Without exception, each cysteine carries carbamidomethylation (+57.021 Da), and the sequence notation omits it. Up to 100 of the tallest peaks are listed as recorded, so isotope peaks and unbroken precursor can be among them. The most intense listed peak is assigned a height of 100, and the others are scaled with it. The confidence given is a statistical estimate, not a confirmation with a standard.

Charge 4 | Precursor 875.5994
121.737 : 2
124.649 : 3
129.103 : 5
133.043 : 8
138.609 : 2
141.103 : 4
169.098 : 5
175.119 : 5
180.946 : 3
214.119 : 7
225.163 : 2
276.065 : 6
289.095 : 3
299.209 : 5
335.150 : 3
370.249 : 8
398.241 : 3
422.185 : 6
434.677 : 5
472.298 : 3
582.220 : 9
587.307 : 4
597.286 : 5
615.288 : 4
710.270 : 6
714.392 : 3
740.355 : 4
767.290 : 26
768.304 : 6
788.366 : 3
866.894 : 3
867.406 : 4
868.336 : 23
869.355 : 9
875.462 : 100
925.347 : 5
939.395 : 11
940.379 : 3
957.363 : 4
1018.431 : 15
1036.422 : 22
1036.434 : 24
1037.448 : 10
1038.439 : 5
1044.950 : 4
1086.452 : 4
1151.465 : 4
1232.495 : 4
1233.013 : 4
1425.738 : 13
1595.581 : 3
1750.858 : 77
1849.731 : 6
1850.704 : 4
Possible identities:
1. GVGLAGCPSACQCNPHGSYGGTCDPATGQCSCR - fairly high, 90%
Modifications: only the fixed ones; Calculated monoisotopic mass: 3498.3686 Da; Explained intensity: 39%; Cleavages seen: 13 of 32; Order not shown by the fragments: G1-G3, L4-A5, G6-C7, P8-C23
Peaks accounted for:
  129.103 a2
  133.043 imm C(cam)
  141.103 internal-PA-CO
  169.098 internal-PA
  175.119 y1
  214.119 b3
  276.065 internal-CD
  289.095 internal-CQ
  335.150 y2
  370.249 a5
  398.241 b5
  422.185 y3
  434.677 y7++
  582.220 y4
  597.286 b7-H2O
  615.288 b7
  710.270 y5
  767.290 y6
  868.336 y7
  939.395 y8
  1018.431 y9-H2O
  1036.434 y9
  1086.452 b22-NH3++
  1151.465 y10
  1232.495 b24++

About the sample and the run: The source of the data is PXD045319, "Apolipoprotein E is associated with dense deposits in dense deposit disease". In terms of species, the sample is from Homo sapiens. Experimental condition: material: laser-microdissected glomeruli (FFPE kidney biopsy). Protease for the digest: trypsin.